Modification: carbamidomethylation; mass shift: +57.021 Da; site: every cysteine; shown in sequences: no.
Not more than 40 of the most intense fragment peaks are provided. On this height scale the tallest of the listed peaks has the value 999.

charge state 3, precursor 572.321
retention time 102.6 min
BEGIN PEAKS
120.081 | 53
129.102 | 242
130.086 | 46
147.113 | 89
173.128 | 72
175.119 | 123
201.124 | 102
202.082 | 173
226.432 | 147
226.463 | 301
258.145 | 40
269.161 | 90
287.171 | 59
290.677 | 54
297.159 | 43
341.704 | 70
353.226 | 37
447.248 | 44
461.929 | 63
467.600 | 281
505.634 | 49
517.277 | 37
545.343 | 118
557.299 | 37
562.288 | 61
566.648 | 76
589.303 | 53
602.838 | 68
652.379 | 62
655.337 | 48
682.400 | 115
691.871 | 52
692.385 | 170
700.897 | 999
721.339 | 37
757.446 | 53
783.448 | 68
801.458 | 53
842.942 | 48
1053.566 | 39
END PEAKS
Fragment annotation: 173.128 (SL-CO internal); 175.119 (y(1)); 201.124 (SL internal); 202.082 (b(3)); 258.145 (GSL internal); 297.159 (b(4)-H2O); 341.704 (y(6)^2); 447.248 (y(8)-H2O^2); 517.277 (b(10)^2); 545.343 (y(5)); 566.648 (p-NH3^3); 602.838 (y(10)^2); 682.400 (y(6)); 692.385 (y(12)-NH3^2); 700.897 (y(12)^2); 757.446 (y(13)^2); 783.448 (y(7))
Likeliest peptide: GGSLPVRHQTHGSLLR (99%)
Mods: none | Formula: C73H123N27O21 | Share of listed intensity explained: 54% | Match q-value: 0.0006 | From protein: Basement membrane-specific heparan sulfate proteoglycan core protein (HSPG2, P98160) | Residues: 2378-2393 | Organism: Homo sapiens | Order not shown by the fragments: G1-S3, P5-V6, R7-Q9, G12-L15

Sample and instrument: In terms of species, the sample is from Homo sapiens. The proteins were cleaved with trypsin. Acquired on Orbitrap Exploris 480.